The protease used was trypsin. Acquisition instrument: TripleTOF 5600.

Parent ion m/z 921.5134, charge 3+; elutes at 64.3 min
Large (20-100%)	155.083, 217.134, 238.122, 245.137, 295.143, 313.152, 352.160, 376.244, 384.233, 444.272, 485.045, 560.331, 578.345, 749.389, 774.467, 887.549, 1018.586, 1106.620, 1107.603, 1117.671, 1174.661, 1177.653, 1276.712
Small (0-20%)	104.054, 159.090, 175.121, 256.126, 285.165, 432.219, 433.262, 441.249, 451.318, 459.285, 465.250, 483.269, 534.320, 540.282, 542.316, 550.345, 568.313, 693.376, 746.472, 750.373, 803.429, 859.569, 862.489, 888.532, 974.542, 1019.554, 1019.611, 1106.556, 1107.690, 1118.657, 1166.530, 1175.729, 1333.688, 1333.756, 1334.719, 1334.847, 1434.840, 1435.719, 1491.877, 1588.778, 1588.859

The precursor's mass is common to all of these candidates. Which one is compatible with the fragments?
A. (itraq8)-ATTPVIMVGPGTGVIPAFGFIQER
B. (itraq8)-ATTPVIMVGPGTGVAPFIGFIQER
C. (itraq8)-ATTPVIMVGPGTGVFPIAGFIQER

Answer: B

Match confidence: 99%
Fragment assignments:
  104.054 M immonium
  155.083 internal-GP
  175.121 y1
  313.152 internal-GPGT
  376.244 b1
  432.219 y3
  459.285 b2-H2O
  465.250 internal-FIGF
  550.345 a3
  560.331 b3-H2O
  578.345 b3
  746.472 a5
  749.389 y6
  774.467 b5
  862.489 y7
  887.549 b6
  1018.586 b7
  1106.620 y9
  1117.671 b8
  1174.661 b9
  1177.653 y10
  1276.712 y11
  1588.859 y15